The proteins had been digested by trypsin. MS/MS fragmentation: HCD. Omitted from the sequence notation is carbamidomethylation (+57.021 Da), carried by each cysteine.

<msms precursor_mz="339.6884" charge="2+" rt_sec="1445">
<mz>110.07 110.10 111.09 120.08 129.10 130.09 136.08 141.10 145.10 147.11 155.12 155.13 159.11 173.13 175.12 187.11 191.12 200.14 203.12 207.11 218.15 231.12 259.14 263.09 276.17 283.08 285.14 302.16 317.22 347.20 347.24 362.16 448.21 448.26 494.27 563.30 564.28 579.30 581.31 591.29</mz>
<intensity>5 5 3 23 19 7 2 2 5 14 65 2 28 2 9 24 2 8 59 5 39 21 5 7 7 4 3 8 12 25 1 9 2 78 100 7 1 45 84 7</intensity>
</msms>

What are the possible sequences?
VMMVAK (0.99)

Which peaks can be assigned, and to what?
147.11 y1 | 218.15 y2 | 317.22 y3 | 448.26 y4 | 579.30 y5 | 231.12 b2 | 362.16 b3 | 129.10 y1-H2O | 130.09 y1-NH3 | 200.14 y2-H2O | 203.12 a2 | 302.16 int. MVA

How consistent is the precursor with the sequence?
+2.7 ppm, based on a calculated m/z of 339.6875.

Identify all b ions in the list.
b2 and b3.

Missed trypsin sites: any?
Missed cleavages: none.